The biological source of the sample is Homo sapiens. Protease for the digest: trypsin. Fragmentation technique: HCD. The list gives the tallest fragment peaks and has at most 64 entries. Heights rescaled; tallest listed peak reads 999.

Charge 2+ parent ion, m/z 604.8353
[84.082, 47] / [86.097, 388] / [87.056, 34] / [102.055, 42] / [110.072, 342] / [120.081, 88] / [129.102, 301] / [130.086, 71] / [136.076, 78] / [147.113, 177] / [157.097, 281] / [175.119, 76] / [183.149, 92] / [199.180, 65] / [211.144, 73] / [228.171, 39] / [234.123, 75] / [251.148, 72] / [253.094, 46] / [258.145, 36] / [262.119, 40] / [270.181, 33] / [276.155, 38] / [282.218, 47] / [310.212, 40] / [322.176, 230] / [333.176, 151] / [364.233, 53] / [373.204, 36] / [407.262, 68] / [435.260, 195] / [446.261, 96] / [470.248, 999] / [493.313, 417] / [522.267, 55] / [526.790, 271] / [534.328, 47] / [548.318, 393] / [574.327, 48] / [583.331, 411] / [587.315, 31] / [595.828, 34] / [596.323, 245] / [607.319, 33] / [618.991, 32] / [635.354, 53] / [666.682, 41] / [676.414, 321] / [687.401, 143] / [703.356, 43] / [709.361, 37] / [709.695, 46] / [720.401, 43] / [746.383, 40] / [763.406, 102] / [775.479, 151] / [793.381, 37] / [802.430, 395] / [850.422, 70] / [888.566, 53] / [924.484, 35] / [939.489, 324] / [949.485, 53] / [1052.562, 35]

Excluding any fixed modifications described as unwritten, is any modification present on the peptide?
Yes. To be listed: carbamylation on the N-terminus.

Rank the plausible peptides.
(carb)-LLHDLQIGEK
Match confidence: 0.99

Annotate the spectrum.
imm(K-NH3) at 84.082; imm(L/I) at 86.097; imm(E) at 102.055; imm(H) at 110.072; a1+ at 129.102; y1-NH3+ at 130.086; y1+ at 147.113; b1+ at 157.097; int LH at 251.148; int HD at 253.094; y2-H2O+ at 258.145; b2+ at 270.181; y2+ at 276.155; y3+ at 333.176; b6-H2O++ at 373.204; y4+ at 446.261; y8++ at 470.248; b4+ at 522.267; y9++ at 526.790; prec-H2O++ at 595.828; prec-NH3++ at 596.323; b5+ at 635.354; y6+ at 687.401; b6-NH3+ at 746.383; b6+ at 763.406; y7+ at 802.430; y8+ at 939.489

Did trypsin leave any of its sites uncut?
Count: 0.

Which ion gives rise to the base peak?
You are looking at y8++ at m/z 470.248, which corresponds to the last 8 residues (HDLQIGEK), charge 2+.

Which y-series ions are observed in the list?
y1, y2, y3, y4, y6, y7, y8 and y9.